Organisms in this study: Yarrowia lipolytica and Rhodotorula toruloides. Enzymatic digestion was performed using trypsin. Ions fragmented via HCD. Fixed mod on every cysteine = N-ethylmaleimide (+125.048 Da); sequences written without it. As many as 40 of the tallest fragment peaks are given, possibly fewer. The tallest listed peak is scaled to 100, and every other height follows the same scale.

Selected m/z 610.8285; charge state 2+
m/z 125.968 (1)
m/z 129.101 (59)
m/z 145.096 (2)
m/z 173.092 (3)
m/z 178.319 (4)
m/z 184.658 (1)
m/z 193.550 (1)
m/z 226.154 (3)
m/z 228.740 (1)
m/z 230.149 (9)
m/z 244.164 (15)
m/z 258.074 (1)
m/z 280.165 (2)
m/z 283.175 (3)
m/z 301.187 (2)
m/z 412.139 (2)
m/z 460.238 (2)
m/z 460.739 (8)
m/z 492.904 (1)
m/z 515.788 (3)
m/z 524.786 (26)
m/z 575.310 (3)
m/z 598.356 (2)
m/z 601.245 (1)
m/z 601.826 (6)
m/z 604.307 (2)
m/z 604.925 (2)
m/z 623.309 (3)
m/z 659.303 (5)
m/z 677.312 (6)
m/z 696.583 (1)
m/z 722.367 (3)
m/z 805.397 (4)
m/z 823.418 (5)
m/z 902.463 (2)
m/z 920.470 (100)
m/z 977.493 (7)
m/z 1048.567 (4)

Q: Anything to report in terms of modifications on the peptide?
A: None to report.

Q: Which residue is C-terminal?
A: K, lysine.

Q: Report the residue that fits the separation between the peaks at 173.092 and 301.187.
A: Observed difference: 128.095. Matching residue: lysine (K). Residue mass: 128.095.

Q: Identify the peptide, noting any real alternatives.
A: ATKPTVYSEPK
Estimated confidence: 0.99

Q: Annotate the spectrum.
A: 129.101 is y1-18, 145.096 is a2, 173.092 is b2, 226.154 is y2-18, 230.149 is internal TK, 244.164 is y2, 283.175 is b3-18, 301.187 is b3, 460.238 is y4, 460.739 is y8(2+), 524.786 is y9(2+), 575.310 is y10(2+), 598.356 is b6, 601.826 is p-18(2+), 677.312 is internal PTVYSE, 722.367 is y6, 823.418 is y7, 902.463 is y8-18, 920.470 is y8, 977.493 is b9, 1048.567 is y9

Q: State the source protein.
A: Aldehyde dehydrogenase (Rt10032_c03g1699, A0A511KBG5, Rhodotorula toruloides), residues 103 to 113 (shared; other genes: 1).

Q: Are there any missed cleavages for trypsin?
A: No, none.

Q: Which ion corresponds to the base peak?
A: Assignment for m/z 920.470: y8, i.e. the last 8 residues (PTVYSEPK), charge 1+.

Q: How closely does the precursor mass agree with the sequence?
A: Calculated m/z: 610.8297; error: -2.0 ppm.